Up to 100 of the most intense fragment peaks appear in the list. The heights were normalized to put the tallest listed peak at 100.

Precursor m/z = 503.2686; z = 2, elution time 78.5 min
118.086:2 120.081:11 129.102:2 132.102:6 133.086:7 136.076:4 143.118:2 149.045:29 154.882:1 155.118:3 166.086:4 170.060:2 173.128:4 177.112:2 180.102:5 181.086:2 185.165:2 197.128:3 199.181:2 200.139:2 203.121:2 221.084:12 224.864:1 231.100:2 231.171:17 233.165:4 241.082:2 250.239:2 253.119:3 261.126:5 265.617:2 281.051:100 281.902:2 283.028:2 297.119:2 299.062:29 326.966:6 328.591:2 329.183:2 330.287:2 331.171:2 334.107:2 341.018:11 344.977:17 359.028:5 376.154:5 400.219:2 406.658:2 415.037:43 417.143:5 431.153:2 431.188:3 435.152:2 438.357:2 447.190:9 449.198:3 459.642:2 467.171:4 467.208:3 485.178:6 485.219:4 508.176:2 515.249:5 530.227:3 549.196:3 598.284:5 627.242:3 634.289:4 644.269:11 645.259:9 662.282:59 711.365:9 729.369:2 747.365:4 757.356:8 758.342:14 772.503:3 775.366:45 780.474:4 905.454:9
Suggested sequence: KEAADM(+15.99)ILV, 0.98
Calculated monoisotopic mass: 1004.5212 Da | Precursor error: +1.4 ppm | Share of listed intensity explained: 33% | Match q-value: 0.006 | Protein: Calcium-transporting ATPase type 2C member 1 (ATP2C1, P98194) | Residues: 670-678
Peak labels: 118.086 y1; 231.171 y2; 329.183 b3; 400.219 b4; 515.249 b5; 662.282 b6; 775.366 b7; 598.284 b6-CH4SO; 644.269 b6-H2O; 645.259 b6-NH3; 711.365 b7-CH4SO; 757.356 b7-H2O; 758.342 b7-NH3; 634.289 a6; 334.107 int(ADM(+15.99)); 376.154 int(DM(+15.99)I); 447.190 int(ADM(+15.99)I)

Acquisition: In terms of species, the sample is from Homo sapiens. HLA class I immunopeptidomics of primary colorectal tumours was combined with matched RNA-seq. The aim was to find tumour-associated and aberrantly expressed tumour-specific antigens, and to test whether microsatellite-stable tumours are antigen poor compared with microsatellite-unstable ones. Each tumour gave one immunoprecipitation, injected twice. Experimental condition: material: primary tumor tissue (rectum); clinical group: rectum adenocarcinoma; extract: HLA class I peptides (W6/32 immunoprecipitation). No protease was added before measurement. Acquisition was done on Orbitrap Ascend.